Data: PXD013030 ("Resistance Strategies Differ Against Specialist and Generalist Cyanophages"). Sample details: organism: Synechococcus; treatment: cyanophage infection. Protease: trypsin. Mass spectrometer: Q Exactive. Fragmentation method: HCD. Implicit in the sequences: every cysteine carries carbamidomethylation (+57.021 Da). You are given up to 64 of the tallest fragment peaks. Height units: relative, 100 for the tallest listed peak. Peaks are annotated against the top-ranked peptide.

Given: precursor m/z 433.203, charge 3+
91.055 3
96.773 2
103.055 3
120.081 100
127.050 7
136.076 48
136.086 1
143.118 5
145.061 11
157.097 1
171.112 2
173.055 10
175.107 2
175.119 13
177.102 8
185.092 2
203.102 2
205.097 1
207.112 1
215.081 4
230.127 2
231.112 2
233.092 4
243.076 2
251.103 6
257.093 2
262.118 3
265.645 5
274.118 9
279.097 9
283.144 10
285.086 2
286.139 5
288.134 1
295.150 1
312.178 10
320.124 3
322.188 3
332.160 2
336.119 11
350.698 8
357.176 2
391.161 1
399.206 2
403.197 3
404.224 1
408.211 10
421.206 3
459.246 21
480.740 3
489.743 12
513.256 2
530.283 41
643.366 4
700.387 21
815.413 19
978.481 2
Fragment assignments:
- y1, 175.119
- y2, 312.178
- y3, 459.246
- y3++, 230.127
- y4, 530.283
- y4++, 265.645
- y5, 643.366
- y5++, 322.188
- y6, 700.387
- y6++, 350.698
- y7, 815.413
- y7++, 408.211
- y8, 978.481
- y8++, 489.743
- b2, 173.055
- b3, 320.124
- y2-NH3, 295.150
- y4-NH3, 513.256
- y7-H2O++, 399.206
- y8-H2O++, 480.740
- a2, 145.061
- int. GL-CO, 143.118
- int. GL, 171.112
- int. GF-CO, 177.102
- int. GF, 205.097
- int. YD-CO, 251.103
- int. YD, 279.097
- int. DGL, 286.139
- int. YDG, 336.119
- int. DGLA, 357.176
- Imm-F, 120.081
- Imm-Y, 136.076
Sequence: DGFYDGLAFHR
Conf.: secure
Monoisotopic mass: 1296.5887 Da
Share of listed intensity explained: 85%
Bond coverage: 9 of 10
Precursor neutral mass: 1296.587 Da